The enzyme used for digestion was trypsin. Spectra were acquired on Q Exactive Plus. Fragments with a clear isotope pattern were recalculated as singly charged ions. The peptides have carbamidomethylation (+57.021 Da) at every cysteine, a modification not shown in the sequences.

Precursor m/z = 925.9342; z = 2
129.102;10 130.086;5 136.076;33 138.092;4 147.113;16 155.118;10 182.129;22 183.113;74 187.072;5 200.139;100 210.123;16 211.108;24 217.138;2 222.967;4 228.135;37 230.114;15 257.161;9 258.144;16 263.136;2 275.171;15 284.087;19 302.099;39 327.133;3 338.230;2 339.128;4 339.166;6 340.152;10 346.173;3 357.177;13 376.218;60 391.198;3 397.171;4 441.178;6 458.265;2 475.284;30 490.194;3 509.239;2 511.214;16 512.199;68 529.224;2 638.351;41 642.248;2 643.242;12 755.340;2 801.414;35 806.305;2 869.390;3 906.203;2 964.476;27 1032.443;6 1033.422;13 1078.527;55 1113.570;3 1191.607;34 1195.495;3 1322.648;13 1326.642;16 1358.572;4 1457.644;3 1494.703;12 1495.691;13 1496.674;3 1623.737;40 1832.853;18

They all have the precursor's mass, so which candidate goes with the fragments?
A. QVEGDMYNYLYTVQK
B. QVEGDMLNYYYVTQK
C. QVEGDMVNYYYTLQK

B
Matched b and y fragment ions: 11 for A, 15 for B and 9 for C.

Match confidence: 99%
What each peak is: 200.14 a2, 512.20 b5-NH3, 376.22 y3, 1078.53 y8, 638.35 y5, 1623.74 y13, 302.10 int(EGD), 228.14 b2, 801.41 y6, 1191.61 y9, 136.08 imm Y, 475.28 y4, 964.48 y7, 211.11 b2-NH3, 284.09 int(EGD-H2O), 147.11 y1, 511.21 b5-H2O, 210.12 b2-H2O, 258.14 y2-NH3, 230.11 int(TQ), 275.17 y2, 1033.42 b9-NH3, 1322.65 y10, 357.18 b3, 643.24 b6-NH3, 1494.70 y12, 340.15 b3-NH3, 129.10 y1-H2O, 257.16 y2-H2O, 339.17 b3-H2O, 1032.44 b9-H2O, 441.18 int(NYY), 130.09 y1-NH3, 187.07 int(EG), 1358.57 b11-H2O, 397.17 b4-NH3, 490.19 int(YYY), 869.39 b8-H2O, 391.20 int(LNY), 1457.64 b12-H2O, 327.13 int(YY), 529.22 b5, 755.34 b7-H2O, 458.27 y4-NH3